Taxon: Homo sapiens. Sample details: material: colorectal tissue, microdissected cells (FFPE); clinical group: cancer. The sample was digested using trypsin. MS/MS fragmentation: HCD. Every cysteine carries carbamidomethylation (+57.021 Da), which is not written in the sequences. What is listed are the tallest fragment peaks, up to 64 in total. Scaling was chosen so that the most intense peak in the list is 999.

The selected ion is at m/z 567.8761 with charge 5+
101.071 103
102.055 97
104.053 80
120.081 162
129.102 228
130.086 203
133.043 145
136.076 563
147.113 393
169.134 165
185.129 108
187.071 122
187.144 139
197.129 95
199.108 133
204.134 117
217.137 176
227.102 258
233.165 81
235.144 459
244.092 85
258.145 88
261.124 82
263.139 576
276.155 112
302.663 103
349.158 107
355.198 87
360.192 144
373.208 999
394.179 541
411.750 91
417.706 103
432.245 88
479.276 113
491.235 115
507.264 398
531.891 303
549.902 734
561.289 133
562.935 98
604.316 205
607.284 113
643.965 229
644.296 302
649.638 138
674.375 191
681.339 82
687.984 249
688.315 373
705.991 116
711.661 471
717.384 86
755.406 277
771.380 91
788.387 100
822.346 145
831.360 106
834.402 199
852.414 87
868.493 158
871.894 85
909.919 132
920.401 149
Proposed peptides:
1) YVMLPVADQDQCIRHYEGSTVPEK | 0.99
Elemental formula: C123H191N33O40S2; Calculated mass: 2834.3368 Da; Precursor mass error: +2.6 ppm; Explained intensity: 60%; Cleavages seen: 14 of 23; Protein's organism: Homo sapiens; Precursor neutral mass: 2834.344 Da; Order not shown by the fragments: Y1-V2, C12-E17, G18-V21
Fragment matches: {"147.11": "y1+", "276.16": "y2+", "373.21": "y3+", "717.38": "y7+", "788.39": "y13++", "852.41": "y14++", "909.92": "y15++", "649.64": "y16+++", "687.98": "y17+++", "711.66": "y18+++", "263.14": "b2+", "394.18": "b3+", "507.26": "b4+", "604.32": "b5+", "129.10": "y1-H2O+", "130.09": "y1-NH3+", "258.15": "y2-H2O+", "355.20": "y3-H2O+", "235.14": "a2+", "169.13": "int(PV-CO)", "187.07": "int(AD)", "197.13": "int(PV)", "199.11": "int(PE-CO)", "227.10": "int(PE)", "244.09": "int(DQ)", "101.07": "imm(Q)", "102.06": "imm(E)", "104.05": "imm(M)", "133.04": "imm(C(cam))", "136.08": "imm(Y)", "688.32": "y17+++ iso1"}